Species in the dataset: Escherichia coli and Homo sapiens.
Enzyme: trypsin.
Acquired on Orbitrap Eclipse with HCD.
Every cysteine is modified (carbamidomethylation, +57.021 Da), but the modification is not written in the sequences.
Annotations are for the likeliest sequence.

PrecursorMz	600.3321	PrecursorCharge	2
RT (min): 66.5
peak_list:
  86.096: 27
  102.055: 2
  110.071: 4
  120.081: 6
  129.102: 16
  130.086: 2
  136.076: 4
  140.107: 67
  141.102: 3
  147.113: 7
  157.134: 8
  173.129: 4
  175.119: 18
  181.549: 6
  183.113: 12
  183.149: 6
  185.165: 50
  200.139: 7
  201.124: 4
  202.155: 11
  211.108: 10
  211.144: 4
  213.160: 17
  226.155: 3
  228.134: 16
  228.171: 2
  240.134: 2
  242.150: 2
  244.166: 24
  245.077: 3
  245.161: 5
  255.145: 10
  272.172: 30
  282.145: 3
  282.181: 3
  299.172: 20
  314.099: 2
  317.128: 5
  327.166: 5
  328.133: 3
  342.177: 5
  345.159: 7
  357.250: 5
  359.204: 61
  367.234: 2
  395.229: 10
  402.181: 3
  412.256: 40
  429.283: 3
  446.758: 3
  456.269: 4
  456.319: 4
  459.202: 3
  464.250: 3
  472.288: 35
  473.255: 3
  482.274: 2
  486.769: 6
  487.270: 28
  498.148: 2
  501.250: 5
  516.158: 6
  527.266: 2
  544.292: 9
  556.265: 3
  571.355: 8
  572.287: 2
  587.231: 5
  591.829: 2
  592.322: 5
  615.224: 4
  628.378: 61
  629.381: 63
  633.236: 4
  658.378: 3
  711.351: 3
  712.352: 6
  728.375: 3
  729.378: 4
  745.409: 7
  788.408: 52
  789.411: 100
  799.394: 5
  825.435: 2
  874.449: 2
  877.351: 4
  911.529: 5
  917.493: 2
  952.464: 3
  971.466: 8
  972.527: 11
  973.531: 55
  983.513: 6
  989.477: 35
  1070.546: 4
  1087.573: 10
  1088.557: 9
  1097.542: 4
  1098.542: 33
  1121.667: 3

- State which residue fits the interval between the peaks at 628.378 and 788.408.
  The gap comes to 160.030. The residue that fits is cysteine (C) with carbamidomethylation, residue mass 160.031.

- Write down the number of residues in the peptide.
  Number of residues: 10.

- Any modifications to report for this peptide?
  Yes, namely propionylation on K3.

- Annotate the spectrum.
  y1 +R at 175.12, y2 +P at 272.17, y3 +S at 359.20, y4 +I at 472.29, y5 +V at 571.36, y6 +G at 628.38, y7 +C at 788.41, y8 +K[Propionyl] at 972.53, y8²⁺ at 486.77, b2 +LN at 228.13, b3 +K[Propionyl] at 412.26, b4 +C at 572.29, b6 +GV at 728.38, y2-NH3 at 255.15, y3-NH3 at 342.18, b2-NH3 at 211.11, b3-NH3 at 395.23, b6-NH3 at 711.35, a2 at 200.14, a4 at 544.29, int(CGV) at 317.13, int(K[Propionyl]CG) at 402.18, int(NK[Propionyl]C) at 459.20, int(K[Propionyl]CGV) at 501.25, L/I immonium at 86.10

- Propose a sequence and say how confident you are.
  LNK[Propionyl]CGVISPR
Confidence: good

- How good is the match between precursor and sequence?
  Theoretical m/z = 600.3319, thus error = +0.3 ppm.

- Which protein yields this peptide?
  Small ribosomal subunit protein uS8 (RPS15A, P62244, Homo sapiens), residues 69 to 78.

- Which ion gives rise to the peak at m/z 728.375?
  The peak at m/z 728.375 comes from b6, that is, the first 6 residues (LNKCGV), charge 1+.

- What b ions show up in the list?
  b2, b3, b4 and b6.